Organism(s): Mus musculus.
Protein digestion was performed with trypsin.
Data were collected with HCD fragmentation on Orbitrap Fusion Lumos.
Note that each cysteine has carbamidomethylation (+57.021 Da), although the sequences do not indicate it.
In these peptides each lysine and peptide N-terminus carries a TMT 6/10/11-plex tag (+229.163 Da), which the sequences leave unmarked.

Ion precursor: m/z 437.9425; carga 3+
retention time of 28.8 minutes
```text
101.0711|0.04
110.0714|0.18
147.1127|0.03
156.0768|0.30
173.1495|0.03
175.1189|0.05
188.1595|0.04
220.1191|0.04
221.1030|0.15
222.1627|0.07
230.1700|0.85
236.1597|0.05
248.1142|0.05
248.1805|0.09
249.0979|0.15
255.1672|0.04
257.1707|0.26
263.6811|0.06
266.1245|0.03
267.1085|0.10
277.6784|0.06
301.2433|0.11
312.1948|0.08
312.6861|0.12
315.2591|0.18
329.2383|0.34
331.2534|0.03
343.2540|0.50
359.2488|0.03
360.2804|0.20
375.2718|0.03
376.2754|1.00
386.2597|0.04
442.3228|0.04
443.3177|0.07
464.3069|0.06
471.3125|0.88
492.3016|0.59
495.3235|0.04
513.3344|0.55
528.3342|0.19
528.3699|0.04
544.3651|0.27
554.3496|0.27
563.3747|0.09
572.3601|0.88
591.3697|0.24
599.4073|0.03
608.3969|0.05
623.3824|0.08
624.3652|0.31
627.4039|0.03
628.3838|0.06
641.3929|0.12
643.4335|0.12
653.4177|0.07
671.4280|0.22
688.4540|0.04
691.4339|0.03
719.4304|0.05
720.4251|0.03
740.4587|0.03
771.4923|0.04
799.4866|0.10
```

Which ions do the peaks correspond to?
mz,ion
101.0711,imm Q
110.0714,imm H
230.1700,cleaved tag
257.1707,y2++
266.1245,internal-QH
312.6861,y3-NH3++
315.2591,a1
343.2540,b1
359.2488,y1-NH3
376.2754,y1
443.3177,a2
471.3125,b2
495.3235,y2-H2O
513.3344,y2
544.3651,a3
554.3496,b3-H2O
572.3601,b3
623.3824,y3-H2O
624.3652,y3-NH3
641.3929,y3
643.4335,a4
653.4177,b4-H2O
671.4280,b4
740.4587,y4
771.4923,a5
799.4866,b5

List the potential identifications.
1. IQTVQHK, 0.99